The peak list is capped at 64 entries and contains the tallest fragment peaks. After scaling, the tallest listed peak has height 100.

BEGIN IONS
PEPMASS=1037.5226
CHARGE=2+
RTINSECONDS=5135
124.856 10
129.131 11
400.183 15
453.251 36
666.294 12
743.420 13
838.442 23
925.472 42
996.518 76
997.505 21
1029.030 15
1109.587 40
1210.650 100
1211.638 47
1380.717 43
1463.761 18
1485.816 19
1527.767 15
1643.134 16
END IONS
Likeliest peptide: LGNDFM(ox)GITLASSQAVSNAR(+6) - 90%
Error: +2.4 ppm | Explained intensity: 61% | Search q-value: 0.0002 | Source protein: Glyoxalase domain-containing protein 4 (GLOD4, Q9HC38) | Location: 97-116
Peak labels:
* 400.183 = b4
* 453.251 = y4
* 838.442 = y8
* 925.472 = y9
* 996.518 = y10
* 1109.587 = y11
* 1210.650 = y12
* 1527.767 = y15

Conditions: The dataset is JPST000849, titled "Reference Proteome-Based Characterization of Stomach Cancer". The sample was taken from Homo sapiens. Experimental condition: strain: SNU-1; material: cells; health: stomach cancer; fraction: fraction 7. Protein cleavage by trypsin. Measured on Q Exactive (HCD).